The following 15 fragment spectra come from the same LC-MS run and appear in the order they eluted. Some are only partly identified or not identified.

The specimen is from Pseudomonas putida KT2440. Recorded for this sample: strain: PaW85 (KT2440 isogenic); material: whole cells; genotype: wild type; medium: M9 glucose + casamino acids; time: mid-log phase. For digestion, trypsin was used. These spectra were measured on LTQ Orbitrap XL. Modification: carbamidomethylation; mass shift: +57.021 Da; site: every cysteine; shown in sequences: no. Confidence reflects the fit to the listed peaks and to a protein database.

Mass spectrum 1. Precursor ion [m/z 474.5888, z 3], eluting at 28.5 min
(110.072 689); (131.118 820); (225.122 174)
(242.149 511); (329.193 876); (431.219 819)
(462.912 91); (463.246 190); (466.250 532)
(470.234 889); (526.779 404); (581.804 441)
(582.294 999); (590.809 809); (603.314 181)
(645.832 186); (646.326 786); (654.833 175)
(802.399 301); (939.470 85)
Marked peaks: y3 +PRG at 329.193, y4 +H at 466.250, y5 +H at 603.314, y7 +AQ at 802.399, y8 +H at 939.470, y8++ at 470.234, y9++ +L at 526.779, y10++ +Q at 590.809, y11++ +Q at 654.833, b2 +LQ at 242.149, y10-NH3++ at 582.294, y11-NH3++ at 646.326, b2-NH3 at 225.122, imm H at 110.072
Assignment: LQQLHAQHHPRG
Confidence: high

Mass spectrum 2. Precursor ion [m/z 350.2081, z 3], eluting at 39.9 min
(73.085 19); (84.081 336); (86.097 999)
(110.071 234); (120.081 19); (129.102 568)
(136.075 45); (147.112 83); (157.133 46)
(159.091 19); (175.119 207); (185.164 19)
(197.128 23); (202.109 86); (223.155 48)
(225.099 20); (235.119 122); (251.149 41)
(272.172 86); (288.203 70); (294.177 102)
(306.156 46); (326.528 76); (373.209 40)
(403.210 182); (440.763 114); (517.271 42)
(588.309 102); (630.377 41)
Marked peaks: y1 +R at 175.119, y3 +PM at 403.210, y3++ at 202.109, y5 +VK at 630.377, y7++ +HI at 440.763, y7+++ at 294.177, y8+++ +P at 326.528, b3 +APH at 306.156, internal-HI-CO at 223.155, internal-PH at 235.119, internal-HI at 251.149, imm K-NH3 at 84.081, imm L/I at 86.097, imm H at 110.071
Assignment: APHIVKPMR
Confidence: high

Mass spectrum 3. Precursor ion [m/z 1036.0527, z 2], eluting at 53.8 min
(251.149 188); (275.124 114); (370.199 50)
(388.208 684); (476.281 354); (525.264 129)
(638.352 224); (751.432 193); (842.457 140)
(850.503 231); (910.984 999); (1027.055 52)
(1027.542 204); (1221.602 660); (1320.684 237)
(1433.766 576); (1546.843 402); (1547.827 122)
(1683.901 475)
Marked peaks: y4 at 476.281, y11 at 1221.602, y12 +V at 1320.684, y13 +L at 1433.766, y14 +L at 1546.843, y15 +H at 1683.901, y15++ at 842.457, y16++ +H at 910.984, b2 +IH at 251.149, b3 +H at 388.208, b4 +H at 525.264, b5 +L at 638.352, b6 +L at 751.432, b7 +V at 850.503, b3-H2O at 370.199, precursor-H2O++ at 1027.055, precursor-NH3++ at 1027.542, internal-HH at 275.124
Assignment: IHHHLLVGENTKTDSITR
Confidence: fairly high

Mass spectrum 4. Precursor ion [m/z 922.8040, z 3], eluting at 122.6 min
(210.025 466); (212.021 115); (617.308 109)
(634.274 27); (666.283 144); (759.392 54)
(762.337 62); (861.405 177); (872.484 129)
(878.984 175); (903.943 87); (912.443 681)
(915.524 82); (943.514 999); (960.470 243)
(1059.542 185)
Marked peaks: y5 at 634.274, y6 +Q at 762.337, y7 +V at 861.405, y8 +V at 960.470, y9 +V at 1059.542, y17++ at 912.443, b7 at 759.392, b8 +L at 872.484, b9 +A at 943.514, y17-NH3++ at 903.943, a9 at 915.524
Assignment: SRVTSEVLAPPANNGDVVVVQTQDDR
Confidence: fairly high

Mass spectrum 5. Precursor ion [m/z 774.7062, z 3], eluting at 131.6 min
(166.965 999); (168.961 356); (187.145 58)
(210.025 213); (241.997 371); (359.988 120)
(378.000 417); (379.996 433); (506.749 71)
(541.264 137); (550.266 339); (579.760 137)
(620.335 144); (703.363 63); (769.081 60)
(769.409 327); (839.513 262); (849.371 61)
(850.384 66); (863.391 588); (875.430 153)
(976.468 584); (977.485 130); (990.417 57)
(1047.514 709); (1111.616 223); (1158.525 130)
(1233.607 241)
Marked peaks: y6 at 703.363, y7 +C at 863.391, y8 +L at 976.468, y9 +A at 1047.514, y11 +SV at 1233.607, b10 at 990.417, b12-H2O at 1158.525, b12-H2O++ at 579.760
Assignment: GGNGKPNYDSVSVALCEQDLAK
Confidence: fairly high

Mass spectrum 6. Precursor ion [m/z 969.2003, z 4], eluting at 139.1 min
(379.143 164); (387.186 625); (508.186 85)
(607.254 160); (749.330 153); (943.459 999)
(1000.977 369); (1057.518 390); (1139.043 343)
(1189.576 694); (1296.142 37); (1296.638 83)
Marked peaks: y17++ at 943.459, y18++ +D at 1000.977, y19++ +I at 1057.518, y20++ +Y at 1139.043, y21++ +T at 1189.576, y23++ +NV at 1296.142, b3 +CAF at 379.143, b4 +E at 508.186, b5 +V at 607.254, b7 +AA at 749.330, y23++ isotope at 1296.638
Assignment: CAFEVAAYDQGANVTYIDPNSSQIGHKESMKDTAR
Confidence: fairly high

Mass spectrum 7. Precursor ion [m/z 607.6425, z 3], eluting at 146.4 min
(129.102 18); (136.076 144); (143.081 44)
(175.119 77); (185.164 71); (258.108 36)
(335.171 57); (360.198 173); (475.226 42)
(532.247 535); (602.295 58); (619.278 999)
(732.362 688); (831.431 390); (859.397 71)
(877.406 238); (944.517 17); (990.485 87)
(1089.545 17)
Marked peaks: y1 +R at 175.119, y3 +NA at 360.198, y4 +D at 475.226, y5 +G at 532.247, y6 +S at 619.278, y7 +I at 732.362, y8 +V at 831.431, y9 +I at 944.517, b2 +AA at 143.081, b9 at 877.406, b10 +I at 990.485, b7-H2O at 602.295, b9-H2O at 859.397, internal-QE at 258.108, imm Y at 136.076
Assignment: AAGYGTVQEIVISGDNAR
Confidence: high

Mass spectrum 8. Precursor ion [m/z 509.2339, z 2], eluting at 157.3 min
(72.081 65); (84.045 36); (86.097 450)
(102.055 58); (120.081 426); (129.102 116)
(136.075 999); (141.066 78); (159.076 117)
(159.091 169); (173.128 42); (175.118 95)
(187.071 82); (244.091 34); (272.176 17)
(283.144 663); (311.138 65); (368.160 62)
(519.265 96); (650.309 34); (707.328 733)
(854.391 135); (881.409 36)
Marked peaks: y1 +R at 175.118, y4 +TGW at 519.265, y5 +M at 650.309, y6 +G at 707.328, y7 +F at 854.391, b2 +YF at 311.138, b3 +G at 368.160, a2 at 283.144, internal-TG-H2O at 141.066, internal-TG at 159.076, imm F at 120.081, imm Y at 136.075, imm W at 159.091
Assignment: YFGMTGWR
Confidence: high

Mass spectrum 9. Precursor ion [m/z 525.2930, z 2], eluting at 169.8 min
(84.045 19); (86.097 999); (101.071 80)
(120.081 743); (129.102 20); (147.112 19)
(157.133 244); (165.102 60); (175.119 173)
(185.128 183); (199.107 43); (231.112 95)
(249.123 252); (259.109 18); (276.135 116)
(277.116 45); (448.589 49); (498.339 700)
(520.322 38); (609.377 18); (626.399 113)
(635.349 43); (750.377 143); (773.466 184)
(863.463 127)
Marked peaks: y1 +R at 175.119, y4 +PLL at 498.339, y5 +Q at 626.399, y6 +F at 773.466, b2 +EF at 277.116, y5-NH3 at 609.377, b2-H2O at 259.109, a2 at 249.123, internal-FQ at 276.135, imm E-H2O at 84.045, imm L/I at 86.097, imm Q at 101.071, imm F at 120.081
Assignment: EFFQPLLR
Confidence: high
Probable co-eluting peptide: LAIDDFVVR (2+, m/z 524.29): b2 at 185.128, y4 at 520.322, y5 at 635.349, y6 at 750.377, y7 at 863.463

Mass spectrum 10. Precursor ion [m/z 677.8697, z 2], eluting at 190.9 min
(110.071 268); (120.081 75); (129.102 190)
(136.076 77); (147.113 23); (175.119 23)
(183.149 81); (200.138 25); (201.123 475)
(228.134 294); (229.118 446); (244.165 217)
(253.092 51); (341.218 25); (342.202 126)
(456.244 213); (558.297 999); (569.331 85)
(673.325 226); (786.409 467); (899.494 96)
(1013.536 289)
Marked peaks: y1 +R at 175.119, y5 at 558.297, y6 +D at 673.325, y7 +L at 786.409, y8 +I at 899.494, y9 +N at 1013.536, b2 +DI at 229.118, b3 +I at 342.202, b4 +N at 456.244, b5 +I at 569.331, a2 at 201.123, internal-IN-CO at 200.138, internal-IN at 228.134, internal-IIN at 341.218
Assignment: DIINILDPQASR
Confidence: medium
Also possible: DIINLLDPQASR - very low

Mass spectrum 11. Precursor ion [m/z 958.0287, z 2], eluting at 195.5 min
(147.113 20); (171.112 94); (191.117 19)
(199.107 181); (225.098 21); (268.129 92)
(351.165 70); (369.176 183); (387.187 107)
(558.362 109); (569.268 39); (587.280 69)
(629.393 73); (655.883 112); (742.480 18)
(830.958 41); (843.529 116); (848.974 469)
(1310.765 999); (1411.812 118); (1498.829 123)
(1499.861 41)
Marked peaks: y1 +K at 147.113, y5 at 558.362, y6 +A at 629.393, y7 +L at 742.480, y8 +T at 843.529, y12 at 1310.765, y12++ at 655.883, y13 +T at 1411.812, y14 +S at 1498.829, y16++ +PT at 848.974, b6-H2O at 587.280, a2 at 191.117, internal-PT-CO at 171.112, internal-PT at 199.107, internal-PTST at 387.187
Assignment: FAPTSTPEQLTLAGQLLK
Confidence: high

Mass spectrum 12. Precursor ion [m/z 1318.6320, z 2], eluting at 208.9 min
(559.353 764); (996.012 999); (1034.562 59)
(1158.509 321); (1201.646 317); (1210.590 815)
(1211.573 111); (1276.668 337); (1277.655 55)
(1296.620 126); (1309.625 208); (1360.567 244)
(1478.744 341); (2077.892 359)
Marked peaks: y5 at 559.353, y10 at 1034.562, y12 +LE at 1276.668, y14 +SD at 1478.744, y19++ at 996.012, y22++ +QWD at 1210.590, b10 at 1158.509, b12 +SD at 1360.567, b19 at 2077.892, precursor-H2O++ at 1309.625
Assignment: TDQWDAGRLDSDLEGVGFDTLAVR
Confidence: fairly high

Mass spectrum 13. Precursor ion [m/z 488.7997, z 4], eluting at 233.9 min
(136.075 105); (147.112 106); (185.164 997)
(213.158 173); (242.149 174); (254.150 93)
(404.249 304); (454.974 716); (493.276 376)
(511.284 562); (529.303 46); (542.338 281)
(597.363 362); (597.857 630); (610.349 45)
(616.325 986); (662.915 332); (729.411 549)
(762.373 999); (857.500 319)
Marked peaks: y1 +K at 147.112, y4 +GTV at 404.249, y6 +PD at 616.325, y7 +L at 729.411, y8 +K at 857.500, y10++ +LL at 542.338, y12++ +LQ at 662.915, b6 at 529.303, y11-H2O++ at 597.363, y11-NH3++ at 597.857, b6-H2O at 511.284, b7-H2O at 610.349, internal-VL-CO at 185.164, internal-VL at 213.158, internal-LQ at 242.149
Assignment: VGTVATVLQLLKLPDGTVK
Confidence: fairly high

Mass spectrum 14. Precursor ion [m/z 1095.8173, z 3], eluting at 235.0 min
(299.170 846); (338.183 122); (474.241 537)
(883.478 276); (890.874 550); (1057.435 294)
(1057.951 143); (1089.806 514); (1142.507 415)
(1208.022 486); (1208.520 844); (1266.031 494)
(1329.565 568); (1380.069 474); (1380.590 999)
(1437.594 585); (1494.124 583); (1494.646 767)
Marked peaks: y4 at 474.241, y14++ at 890.874, y17++ +AFD at 1057.435, y19++ +GI at 1142.507, y20++ +M at 1208.022, y23++ +GAD at 1329.565, y24++ +T at 1380.069, y25++ +D at 1437.594, y26++ +L at 1494.124, b3 +QAV at 299.170, precursor-H2O+++ at 1089.806, y20++ isotope at 1208.520
Assignment: QAVLDTGADMGIAFDGDFDRCFFFDNQGR
Confidence: fairly high

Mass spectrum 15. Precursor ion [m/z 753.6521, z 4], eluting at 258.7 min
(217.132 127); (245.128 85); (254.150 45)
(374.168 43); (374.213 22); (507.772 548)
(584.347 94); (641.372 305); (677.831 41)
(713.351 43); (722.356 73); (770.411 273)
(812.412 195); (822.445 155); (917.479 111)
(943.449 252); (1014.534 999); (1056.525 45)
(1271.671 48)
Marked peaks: y4 at 374.213, y6 +PI at 584.347, y7 +G at 641.372, y8 +E at 770.411, y9 +F at 917.479, y10 +P at 1014.534, y10++ at 507.772, y13 +SGI at 1271.671, b8 at 812.412, b9 +M at 943.449, b10 +I at 1056.525, b15++ at 722.356, b14-H2O++ at 677.831, b15-H2O++ at 713.351, internal-MI at 245.128, internal-PFE at 374.168
Assignment: KTDPDIAAMIGTSAALAISGIPFEGPIGAAR
Confidence: fairly high